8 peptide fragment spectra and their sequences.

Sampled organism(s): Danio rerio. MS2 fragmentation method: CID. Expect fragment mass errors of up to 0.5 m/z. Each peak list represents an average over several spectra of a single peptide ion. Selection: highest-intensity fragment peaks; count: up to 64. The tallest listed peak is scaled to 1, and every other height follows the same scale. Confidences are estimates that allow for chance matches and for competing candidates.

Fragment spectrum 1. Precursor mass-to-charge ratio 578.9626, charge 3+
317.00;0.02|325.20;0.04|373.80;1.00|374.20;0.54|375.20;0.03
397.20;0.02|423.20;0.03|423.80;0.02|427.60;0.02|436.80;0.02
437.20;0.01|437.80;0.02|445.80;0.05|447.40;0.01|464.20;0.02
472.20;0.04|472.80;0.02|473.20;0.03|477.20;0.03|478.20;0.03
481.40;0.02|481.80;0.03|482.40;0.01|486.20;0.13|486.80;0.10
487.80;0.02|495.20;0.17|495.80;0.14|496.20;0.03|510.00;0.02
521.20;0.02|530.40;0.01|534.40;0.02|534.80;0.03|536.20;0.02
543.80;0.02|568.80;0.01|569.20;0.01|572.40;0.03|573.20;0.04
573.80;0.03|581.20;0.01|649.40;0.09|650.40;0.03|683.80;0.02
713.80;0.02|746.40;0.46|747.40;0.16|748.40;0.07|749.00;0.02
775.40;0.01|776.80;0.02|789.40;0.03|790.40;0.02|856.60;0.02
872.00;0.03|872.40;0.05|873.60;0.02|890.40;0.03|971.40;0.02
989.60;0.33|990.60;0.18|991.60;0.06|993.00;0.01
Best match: ALM[Oxidation]DKDVTVPPETFR
Estimated confidence: firm
Molecular formula: C76H123N19O25S | Calculated mass: 1733.8658 Da | Order not shown by the fragments: A1-V7, P11-R15
Peak labels:
- 325.20: y5++
- 373.80: y6++
- 445.80: b8++
- 486.20: b9-H2O++
- 495.20: b9++
- 534.80: b10-H2O++
- 649.40: y5+
- 650.40: y5+ M+1
- 746.40: y6+
- 747.40: y6+ M+1
- 789.40: b7+
- 872.40: b8-H2O+
- 873.60: b8-H2O+ M+1
- 890.40: b8+
- 989.60: b9+
- 990.60: b9+ M+1

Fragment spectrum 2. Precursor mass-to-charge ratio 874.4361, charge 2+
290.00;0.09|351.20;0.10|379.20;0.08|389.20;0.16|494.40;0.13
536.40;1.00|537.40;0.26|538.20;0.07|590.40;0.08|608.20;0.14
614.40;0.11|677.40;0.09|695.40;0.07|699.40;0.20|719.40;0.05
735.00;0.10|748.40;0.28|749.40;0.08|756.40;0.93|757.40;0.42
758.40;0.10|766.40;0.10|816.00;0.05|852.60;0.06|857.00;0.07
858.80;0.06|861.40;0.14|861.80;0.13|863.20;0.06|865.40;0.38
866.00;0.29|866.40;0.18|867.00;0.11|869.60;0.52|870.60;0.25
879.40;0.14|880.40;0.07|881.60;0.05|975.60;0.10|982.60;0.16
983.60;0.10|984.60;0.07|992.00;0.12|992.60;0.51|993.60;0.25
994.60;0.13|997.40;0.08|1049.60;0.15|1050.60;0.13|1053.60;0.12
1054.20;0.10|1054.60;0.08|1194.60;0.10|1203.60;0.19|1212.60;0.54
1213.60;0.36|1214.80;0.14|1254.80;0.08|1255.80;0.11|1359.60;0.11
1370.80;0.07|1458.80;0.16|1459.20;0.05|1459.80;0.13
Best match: Q[Gln->pyro-Glu]PAVDGGSAILGYFVDR
Estimated confidence: firm
Molecular formula: C79H118N20O25 | Calculated mass: 1746.8577 Da | Order not shown by the fragments: Q1-A3, D16-R17
Peak labels:
- 351.20: a4+
- 379.20: b4+
- 389.20: y3+
- 494.40: b5+
- 536.40: y4+
- 537.40: y4+ M+1
- 590.40: b7-H2O+ or y11-H2O++
- 608.20: b7+
- 677.40: b8-H2O+
- 695.40: b8+
- 699.40: y5+
- 735.00: y14++
- 748.40: b9-H2O+
- 756.40: y6+
- 757.40: y6+ M+1
- 766.40: b9+
- 852.60: y7-NH3+
- 861.40: b10-H2O+
- 865.40: precursor-H2O++
- 869.60: y7+
- 870.60: y7+ M+1
- 879.40: b10+
- 880.40: b10+ M+1
- 975.60: b11-NH3+
- 982.60: y8+
- 983.60: y8+ M+1
- 992.60: b11+
- 993.60: b11+ M+1
- 1049.60: b12+
- 1053.60: y9+
- 1194.60: b13-H2O+
- 1212.60: b13+
- 1213.60: b13+ M+1
- 1254.80: y12+
- 1359.60: b14+
- 1458.80: b15+

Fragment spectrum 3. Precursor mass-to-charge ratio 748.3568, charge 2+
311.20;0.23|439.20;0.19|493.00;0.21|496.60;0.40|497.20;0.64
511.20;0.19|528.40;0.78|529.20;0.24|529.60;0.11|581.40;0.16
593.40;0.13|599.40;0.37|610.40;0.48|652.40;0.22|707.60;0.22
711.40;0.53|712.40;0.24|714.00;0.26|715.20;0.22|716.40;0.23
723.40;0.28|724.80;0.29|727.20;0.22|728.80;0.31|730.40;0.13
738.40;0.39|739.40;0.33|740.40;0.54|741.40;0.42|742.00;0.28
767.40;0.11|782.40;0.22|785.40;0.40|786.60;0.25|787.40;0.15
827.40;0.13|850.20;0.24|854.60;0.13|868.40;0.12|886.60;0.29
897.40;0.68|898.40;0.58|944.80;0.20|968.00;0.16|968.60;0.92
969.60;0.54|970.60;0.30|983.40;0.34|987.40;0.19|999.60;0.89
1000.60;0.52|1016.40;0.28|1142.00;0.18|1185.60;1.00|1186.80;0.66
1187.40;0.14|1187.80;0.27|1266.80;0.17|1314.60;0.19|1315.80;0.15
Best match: ASAQGIADATLWEY
Estimated confidence: firm
Molecular formula: C67H98N16O23 | Calculated mass: 1494.6991 Da | Order not shown by the fragments: A1-A3, Q4-I6
Peak labels:
- 311.20: y2+
- 497.20: y3+
- 511.20: b6-NH3+
- 528.40: b6+
- 581.40: b7-H2O+
- 599.40: b7+
- 610.40: y4+
- 711.40: y5+
- 712.40: y5+ M+1
- 767.40: b9-H2O+
- 782.40: y6+
- 785.40: b9+
- 786.60: b9+ M+1
- 868.40: b10-H2O+
- 886.60: b10+
- 897.40: y7+
- 968.60: y8+
- 969.60: y8+ M+1
- 999.60: b11+
- 1000.60: b11+ M+1
- 1185.60: b12+
- 1266.80: y11+
- 1314.60: b13+

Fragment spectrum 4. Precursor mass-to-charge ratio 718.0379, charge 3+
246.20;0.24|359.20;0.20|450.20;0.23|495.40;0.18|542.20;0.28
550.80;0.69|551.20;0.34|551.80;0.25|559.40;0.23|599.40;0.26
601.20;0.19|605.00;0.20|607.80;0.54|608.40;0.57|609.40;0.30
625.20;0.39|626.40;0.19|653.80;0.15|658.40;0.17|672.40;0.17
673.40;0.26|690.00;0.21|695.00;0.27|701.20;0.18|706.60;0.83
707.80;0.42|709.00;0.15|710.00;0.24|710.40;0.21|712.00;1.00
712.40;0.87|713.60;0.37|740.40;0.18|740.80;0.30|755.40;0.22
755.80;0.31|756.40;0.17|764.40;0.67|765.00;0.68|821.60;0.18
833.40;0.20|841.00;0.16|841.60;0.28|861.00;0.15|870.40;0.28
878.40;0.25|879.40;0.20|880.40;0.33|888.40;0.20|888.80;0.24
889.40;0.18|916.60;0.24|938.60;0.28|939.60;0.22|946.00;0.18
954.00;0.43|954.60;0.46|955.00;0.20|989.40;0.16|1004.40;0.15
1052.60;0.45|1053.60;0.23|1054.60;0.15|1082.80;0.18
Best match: LGLINNPSENPSNENSLIAR
Estimated confidence: firm
Molecular formula: C90H150N28O33 | Calculated mass: 2151.0920 Da | Order not shown by the fragments: L1-I4, P7-S8, P11-S12, N13-E14, A19-R20
Peak labels:
- 246.20: y2+
- 359.20: y3+
- 550.80: y10++
- 559.40: y5+
- 607.80: y11++
- 625.20: b6+
- 672.40: y12++
- 673.40: y6+
- 712.00: precursor-H2O+++
- 740.80: b14++
- 764.40: y14++
- 821.60: y15++
- 841.00: b16++
- 878.40: y16++
- 916.60: y8+
- 938.60: b9+
- 954.00: b18++
- 1052.60: b10+
- 1053.60: b10+ M+1

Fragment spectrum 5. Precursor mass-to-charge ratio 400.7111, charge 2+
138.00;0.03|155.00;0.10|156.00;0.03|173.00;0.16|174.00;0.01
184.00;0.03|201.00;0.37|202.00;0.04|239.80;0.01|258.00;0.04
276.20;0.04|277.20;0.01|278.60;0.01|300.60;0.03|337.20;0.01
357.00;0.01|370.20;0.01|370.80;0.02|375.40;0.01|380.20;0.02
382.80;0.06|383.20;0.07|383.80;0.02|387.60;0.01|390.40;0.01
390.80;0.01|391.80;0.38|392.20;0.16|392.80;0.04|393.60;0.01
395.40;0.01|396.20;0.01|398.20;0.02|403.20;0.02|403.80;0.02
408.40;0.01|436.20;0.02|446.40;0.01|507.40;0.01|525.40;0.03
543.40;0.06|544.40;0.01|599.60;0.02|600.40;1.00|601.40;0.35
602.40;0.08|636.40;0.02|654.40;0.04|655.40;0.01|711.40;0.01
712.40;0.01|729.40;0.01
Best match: AEGPAVEK
Estimated confidence: firm
Molecular formula: C34H57N9O13 | Calculated mass: 799.4076 Da | Order not shown by the fragments: A1-E2, P4-V6
Peak labels:
- 173.00: a2+
- 201.00: b2+
- 276.20: y2+
- 391.80: precursor-H2O++
- 543.40: y5+
- 544.40: y5+ M+1
- 600.40: y6+
- 601.40: y6+ M+1
- 654.40: b7+
- 655.40: b7+ M+1

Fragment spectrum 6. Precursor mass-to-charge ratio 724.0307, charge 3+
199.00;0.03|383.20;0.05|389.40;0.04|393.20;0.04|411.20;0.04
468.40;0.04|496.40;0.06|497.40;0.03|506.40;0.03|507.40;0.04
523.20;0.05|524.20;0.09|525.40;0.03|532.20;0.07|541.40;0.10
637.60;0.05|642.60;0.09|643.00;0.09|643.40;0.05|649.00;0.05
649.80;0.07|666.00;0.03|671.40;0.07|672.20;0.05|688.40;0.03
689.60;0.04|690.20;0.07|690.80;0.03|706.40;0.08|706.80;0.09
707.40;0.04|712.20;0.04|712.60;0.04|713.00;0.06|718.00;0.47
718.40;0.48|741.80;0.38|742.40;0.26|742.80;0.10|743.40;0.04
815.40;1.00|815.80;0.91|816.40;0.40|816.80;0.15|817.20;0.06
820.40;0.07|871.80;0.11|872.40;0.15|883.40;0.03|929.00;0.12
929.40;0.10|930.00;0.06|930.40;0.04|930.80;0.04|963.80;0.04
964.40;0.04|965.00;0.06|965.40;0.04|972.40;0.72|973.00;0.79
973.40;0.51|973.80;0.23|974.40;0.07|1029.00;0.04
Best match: LLSNLFANYAGADSATGDGGKK
Estimated confidence: firm
Molecular formula: C94H148N26O33 | Calculated mass: 2169.0702 Da | Order not shown by the fragments: N8-D13, S14-D18, G19-K22
Peak labels:
- 389.40: y4+
- 524.20: b5-NH3+ or y12-NH3++
- 541.40: b5+
- 671.40: b6-NH3+
- 688.40: b6+
- 706.80: y15++
- 718.40: precursor-H2O+++
- 741.80: y16++
- 815.40: y17++
- 820.40: y9+
- 872.40: y18++
- 929.00: y19++
- 972.40: y20++
- 1029.00: y21++

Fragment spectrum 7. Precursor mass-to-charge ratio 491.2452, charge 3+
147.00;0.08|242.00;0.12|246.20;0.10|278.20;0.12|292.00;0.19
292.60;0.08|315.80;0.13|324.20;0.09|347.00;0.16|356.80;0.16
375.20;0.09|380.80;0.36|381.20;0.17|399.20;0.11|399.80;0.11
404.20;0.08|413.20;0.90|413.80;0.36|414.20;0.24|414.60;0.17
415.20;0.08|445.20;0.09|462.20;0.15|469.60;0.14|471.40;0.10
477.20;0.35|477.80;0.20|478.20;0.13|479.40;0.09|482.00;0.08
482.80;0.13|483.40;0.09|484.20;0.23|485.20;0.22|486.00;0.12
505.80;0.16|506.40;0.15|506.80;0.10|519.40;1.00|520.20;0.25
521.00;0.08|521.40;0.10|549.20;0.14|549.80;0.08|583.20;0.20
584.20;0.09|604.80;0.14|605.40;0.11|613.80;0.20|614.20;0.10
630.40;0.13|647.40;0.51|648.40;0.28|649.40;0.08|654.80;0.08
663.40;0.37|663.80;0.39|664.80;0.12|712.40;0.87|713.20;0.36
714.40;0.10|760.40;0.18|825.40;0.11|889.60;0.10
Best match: HGC[Carbamidomethyl]EVEIKGSEVK
Estimated confidence: firm
Molecular formula: C61H102N18O22S | Calculated mass: 1470.7137 Da | Order not shown by the fragments: H1-E4
Peak labels:
- 147.00: y1+
- 246.20: y2+
- 292.60: b5++
- 324.20: y6++
- 356.80: b6++
- 375.20: y3+
- 380.80: y7++
- 413.20: b7++
- 445.20: y8++ or y4-NH3+
- 462.20: y4+
- 477.20: b8++
- 484.20: b4+
- 505.80: b9++
- 519.40: y5+
- 549.20: b10++
- 583.20: b5+
- 584.20: b5+ M+1
- 613.80: b11++
- 647.40: y6+
- 648.40: y6+ M+1
- 663.80: b12++
- 712.40: b6+
- 760.40: y7+
- 825.40: b7+
- 889.60: y8+

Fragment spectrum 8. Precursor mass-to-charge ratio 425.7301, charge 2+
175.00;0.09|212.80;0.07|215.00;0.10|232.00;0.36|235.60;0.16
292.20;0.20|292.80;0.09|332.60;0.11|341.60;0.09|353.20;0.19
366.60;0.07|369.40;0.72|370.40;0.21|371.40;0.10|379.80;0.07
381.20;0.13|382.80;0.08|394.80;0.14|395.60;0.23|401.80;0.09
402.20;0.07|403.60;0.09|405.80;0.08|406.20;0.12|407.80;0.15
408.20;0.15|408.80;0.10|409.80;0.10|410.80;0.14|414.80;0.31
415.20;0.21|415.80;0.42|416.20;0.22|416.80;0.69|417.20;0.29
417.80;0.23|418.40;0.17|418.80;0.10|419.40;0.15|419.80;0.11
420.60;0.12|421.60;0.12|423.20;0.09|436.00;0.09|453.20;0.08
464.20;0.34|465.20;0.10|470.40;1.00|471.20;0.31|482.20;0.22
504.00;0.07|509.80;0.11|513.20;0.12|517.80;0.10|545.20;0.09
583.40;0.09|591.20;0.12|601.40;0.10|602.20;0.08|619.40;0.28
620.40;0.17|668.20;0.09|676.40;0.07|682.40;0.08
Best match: Q[Gln->pyro-Glu]GVLTHGR
Estimated confidence: firm
Molecular formula: C36H59N13O11 | Calculated mass: 849.4457 Da | Order not shown by the fragments: Q1-G2
Peak labels:
- 175.00: y1+
- 232.00: y2+
- 369.40: y3+
- 370.40: y3+ M+1
- 381.20: b4+
- 416.80: precursor-H2O++
- 453.20: y4-NH3+
- 470.40: y4+
- 471.20: y4+ M+1
- 482.20: b5+
- 583.40: y5+
- 601.40: b6-H2O+
- 619.40: b6+
- 676.40: b7+
- 682.40: y6+